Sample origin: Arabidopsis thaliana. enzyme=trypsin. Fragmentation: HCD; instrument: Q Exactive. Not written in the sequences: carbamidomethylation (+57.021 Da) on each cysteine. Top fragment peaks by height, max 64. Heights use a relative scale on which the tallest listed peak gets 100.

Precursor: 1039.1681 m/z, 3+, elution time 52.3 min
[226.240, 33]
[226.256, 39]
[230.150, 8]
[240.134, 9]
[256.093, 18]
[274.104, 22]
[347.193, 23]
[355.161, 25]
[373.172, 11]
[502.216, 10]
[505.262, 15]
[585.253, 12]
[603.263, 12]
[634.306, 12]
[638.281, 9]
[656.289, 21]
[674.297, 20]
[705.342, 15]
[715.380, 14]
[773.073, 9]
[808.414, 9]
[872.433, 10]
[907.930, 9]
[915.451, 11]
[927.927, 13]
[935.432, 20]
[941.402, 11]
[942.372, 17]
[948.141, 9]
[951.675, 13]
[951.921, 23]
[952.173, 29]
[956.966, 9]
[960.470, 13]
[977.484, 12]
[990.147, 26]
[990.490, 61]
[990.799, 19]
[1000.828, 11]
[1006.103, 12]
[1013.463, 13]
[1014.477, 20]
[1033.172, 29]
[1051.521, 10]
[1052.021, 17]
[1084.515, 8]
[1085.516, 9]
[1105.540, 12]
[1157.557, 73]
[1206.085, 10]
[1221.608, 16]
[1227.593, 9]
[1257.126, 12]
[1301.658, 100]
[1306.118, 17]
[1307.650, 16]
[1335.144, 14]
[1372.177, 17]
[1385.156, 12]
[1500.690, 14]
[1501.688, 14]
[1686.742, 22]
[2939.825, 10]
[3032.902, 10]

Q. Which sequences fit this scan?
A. DASVETAKPDAAASGEGEKPVAVTEAEGTKAE - 99%

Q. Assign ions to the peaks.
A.
* 230.150 = internal TK
* 256.093 = b3-H2O
* 274.104 = b3
* 347.193 = y3
* 355.161 = b4-H2O
* 373.172 = b4
* 502.216 = b5
* 505.262 = y5
* 585.253 = b6-H2O
* 603.263 = b6
* 634.306 = y6
* 656.289 = b7-H2O
* 674.297 = b7
* 705.342 = y7
* 715.380 = y14 2+
* 808.414 = y16 2+
* 907.930 = b19 2+
* 935.432 = y9
* 948.141 = y29 3+
* 1000.828 = y31 3+
* 1014.477 = b10
* 1033.172 = precursor-H2O 3+
* 1051.521 = y22 2+
* 1052.021 = y22 2+ 13C
* 1085.516 = b11
* 1105.540 = y11
* 1157.557 = y24 2+
* 1206.085 = b25 2+
* 1221.608 = y25 2+
* 1227.593 = b13
* 1257.126 = y26 2+
* 1301.658 = y13
* 1306.118 = b27 2+
* 1307.650 = y27 2+
* 1372.177 = y28 2+
* 1385.156 = b29 2+
* 1500.690 = b16
* 1501.688 = b16 13C
* 1686.742 = b18